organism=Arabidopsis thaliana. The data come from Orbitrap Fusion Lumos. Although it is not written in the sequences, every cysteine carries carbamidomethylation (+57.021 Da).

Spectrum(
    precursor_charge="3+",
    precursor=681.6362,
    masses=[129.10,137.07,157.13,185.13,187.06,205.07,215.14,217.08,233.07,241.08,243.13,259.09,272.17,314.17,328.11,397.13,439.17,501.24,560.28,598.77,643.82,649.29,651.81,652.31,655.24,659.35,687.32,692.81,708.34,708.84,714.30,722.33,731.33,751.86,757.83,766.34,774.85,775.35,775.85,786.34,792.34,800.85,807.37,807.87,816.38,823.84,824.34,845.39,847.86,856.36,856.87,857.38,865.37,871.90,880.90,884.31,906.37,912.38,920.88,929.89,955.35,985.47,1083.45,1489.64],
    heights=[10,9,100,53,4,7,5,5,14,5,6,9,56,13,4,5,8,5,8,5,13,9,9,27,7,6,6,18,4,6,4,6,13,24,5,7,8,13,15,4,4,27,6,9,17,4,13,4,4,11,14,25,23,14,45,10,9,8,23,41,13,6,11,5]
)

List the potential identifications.
ALEESESTLKANDTDS(+79.97)PR
Estimated confidence: 98%

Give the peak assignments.
157.13 a2, 185.13 b2, 215.14 internal TL, 217.08 internal ES, 241.08 internal EE-H2O, 243.13 internal LE, 259.09 internal EE, 272.17 y2, 314.17 b3, 439.17 y3, 598.77 y10²⁺, 643.82 y12-H3PO4²⁺, 649.29 y11²⁺, 655.24 y5, 692.81 y12²⁺, 708.34 y13-H3PO4²⁺, 708.84 y13-H3PO4²⁺ isotope, 751.86 y14-H3PO4²⁺, 786.34 y7-H3PO4, 800.85 y14²⁺, 816.38 y15-H3PO4²⁺, 856.36 y15-H2O²⁺, 856.87 y15-H2O²⁺ isotope, 857.38 y8-H3PO4, 865.37 y15²⁺, 880.90 y16-H3PO4²⁺, 884.31 y7, 920.88 y16-H2O²⁺, 929.89 y16²⁺, 955.35 y8, 985.47 y9-H3PO4, 1083.45 y9

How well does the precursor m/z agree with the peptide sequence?
Expected m/z 681.6353; deviation +1.3 ppm.

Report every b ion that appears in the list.
b2 and b3.

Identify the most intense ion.
The peak at m/z 157.13 is the ion a2, which here means the first 2 residues (AL), charge 1+, minus CO.